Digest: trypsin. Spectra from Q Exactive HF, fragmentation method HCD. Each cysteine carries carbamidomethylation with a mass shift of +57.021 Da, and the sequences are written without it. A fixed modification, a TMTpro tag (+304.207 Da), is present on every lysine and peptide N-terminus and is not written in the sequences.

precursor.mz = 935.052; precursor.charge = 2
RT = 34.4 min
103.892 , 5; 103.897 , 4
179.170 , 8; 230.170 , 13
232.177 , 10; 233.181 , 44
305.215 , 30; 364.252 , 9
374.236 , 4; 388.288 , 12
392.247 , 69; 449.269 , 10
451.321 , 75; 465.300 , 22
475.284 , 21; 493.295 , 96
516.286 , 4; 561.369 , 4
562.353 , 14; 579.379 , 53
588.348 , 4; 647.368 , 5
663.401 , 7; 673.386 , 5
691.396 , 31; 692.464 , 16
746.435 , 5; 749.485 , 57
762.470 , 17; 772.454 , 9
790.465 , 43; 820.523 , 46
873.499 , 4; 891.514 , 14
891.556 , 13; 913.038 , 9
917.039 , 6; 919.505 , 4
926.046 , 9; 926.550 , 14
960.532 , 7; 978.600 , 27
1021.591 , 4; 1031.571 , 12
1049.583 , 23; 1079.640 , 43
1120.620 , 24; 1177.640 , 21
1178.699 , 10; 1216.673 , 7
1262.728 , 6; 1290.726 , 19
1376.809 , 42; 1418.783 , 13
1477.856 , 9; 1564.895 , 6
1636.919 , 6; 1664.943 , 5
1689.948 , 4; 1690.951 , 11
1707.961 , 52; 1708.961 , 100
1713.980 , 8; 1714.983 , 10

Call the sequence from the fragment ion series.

Since the precursor at m/z 935.052 has charge 2+, its neutral mass is 1868.089 Da.

From the C-terminus, the y series, with water plus one proton (19.018) as its origin:
y1 451.321: +432.303 = K(+304.21)
y2 579.379: +128.058 = Q
y3 692.464: +113.085 = L/I
y4 749.485: +57.021 = G
y5 820.523: +71.038 = A
y6 891.556: +71.033 = A
y7 978.600: +87.044 = S
y8 1079.640: +101.040 = T
y9 1178.699: +99.059 = V
y11 1376.809: +198.110 = a gap (could be P + T, in either order)
y12 1477.856: +101.047 = T
Spacing between the final y ion and MH+: 391.24 = S with the terminal +304.21

b series from the N-terminal end, starting value H+ (1.007):
b1 392.247: +391.240 = S with the terminal +304.21
b2 493.295: +101.048 = T
b4 691.396: +198.101 = a gap (could be P + T, in either order)
b5 790.465: +99.069 = V
b6 891.514: +101.049 = T
b8 1049.583: +158.069 = a gap (could be A + S, or G + T, in either order)
b9 1120.620: +71.037 = A
b10 1177.640: +57.020 = G
b11 1290.726: +113.086 = L/I
b12 1418.783: +128.057 = Q
From the last b ion to the whole peptide (MH+, less water): 432.30 = K(+304.21)

These singly charged ions give only part of the sequence: ST<198.101>VTSAAGLQK. Mass does not tell L from I, so L stands for either.

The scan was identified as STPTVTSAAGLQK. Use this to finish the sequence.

198.101: PT, 198.100 by calculation
The peptide's calculated mass is 1868.086 Da.

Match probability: 0.99
Marked peaks:
mz,ion
305.215,tag ion
364.252,a1
392.247,b1
451.321,y1
465.300,a2
475.284,b2-H2O
493.295,b2
561.369,y2-H2O
562.353,a3
579.379,y2
663.401,a4
673.386,b4-H2O
691.396,b4
692.464,y3
749.485,y4
762.470,a5
772.454,b5-H2O
790.465,b5
820.523,y5
873.499,b6-H2O
891.514,b6
891.556,y6
926.046,p-H2O 2+
926.550,p-H2O 2+ M+1
960.532,b7-H2O
978.600,y7
1021.591,a8
1031.571,b8-H2O
1049.583,b8
1079.640,y8
1120.620,b9
1177.640,b10
1178.699,y9
1262.728,y10-NH3
1290.726,b11
1376.809,y11
1418.783,b12
1477.856,y12